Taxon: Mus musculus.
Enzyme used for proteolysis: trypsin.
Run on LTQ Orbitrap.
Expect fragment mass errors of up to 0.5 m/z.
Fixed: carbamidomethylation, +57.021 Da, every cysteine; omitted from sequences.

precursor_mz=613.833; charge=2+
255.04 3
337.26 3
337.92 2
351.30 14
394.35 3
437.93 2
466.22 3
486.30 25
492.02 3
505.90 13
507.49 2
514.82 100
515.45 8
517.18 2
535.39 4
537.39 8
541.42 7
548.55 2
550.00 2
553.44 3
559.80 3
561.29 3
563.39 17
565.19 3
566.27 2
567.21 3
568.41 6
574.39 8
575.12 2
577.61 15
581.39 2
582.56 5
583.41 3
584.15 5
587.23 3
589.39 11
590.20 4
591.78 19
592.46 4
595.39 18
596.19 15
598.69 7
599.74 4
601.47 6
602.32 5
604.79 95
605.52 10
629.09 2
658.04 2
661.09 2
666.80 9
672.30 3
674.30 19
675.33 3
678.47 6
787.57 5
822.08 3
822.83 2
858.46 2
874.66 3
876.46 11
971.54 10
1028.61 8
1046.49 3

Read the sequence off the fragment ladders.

A neutral mass of 1225.651 Da follows from the precursor at m/z 613.833 with charge 2+.

Series: y; read from: C-terminus; start: water plus a proton (19.018):
y? 351.30: +332.28 = a stretch that the mass alone does not identify
y? 466.22: +114.92 = D
y? 537.39: +71.17 = A
y? 674.30: +136.91 = H
y? 787.57: +113.27 = L/I
y? 874.66: +87.09 = S
y? 971.54: +96.88 = P
y? 1028.61: +57.07 = G
Step from the final y ion to the whole peptide (MH+): 198.05 = a mass that would fit P + T, or V + V

We read the b series from the N-terminus, starting from a proton (1.007):
b? 553.44: +552.43 = a stretch that the mass alone does not identify
b? 876.46: +323.02 = a mass that would fit C(+57.02) + Y, or H + W
b? 1046.49: +170.03 = a mass that would fit A + V, or G + L/I
Last b ion to MH+ minus water: 162.16 = a stretch that the mass alone does not identify

Putting the steps together: {198.05}GPSLHAD{170.03}{162.16}. This is not a full sequence. Mass does not tell L from I, so L stands for either.

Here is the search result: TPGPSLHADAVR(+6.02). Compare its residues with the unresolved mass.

198.05: TP, 198.100 by calculation
170.03: AV, 170.106 by calculation
162.16: R(+6.02), 162.121 by calculation
The whole peptide comes to 1225.651 Da, against 1225.651 measured.

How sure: 0.99
Peak identities: 351.30 y3; 466.22 y4; 486.30 y9 2+; 505.90 y10-H2O 2+; 514.82 y10 2+; 535.39 b6-H2O; 537.39 y5; 553.44 b6; 563.39 y11 2+; 604.79 prec-H2O 2+; 672.30 b7-H2O; 674.30 y6; 675.33 y6 13C; 787.57 y7; 858.46 b9-H2O; 874.66 y8; 876.46 b9; 971.54 y9; 1028.61 y10; 1046.49 b11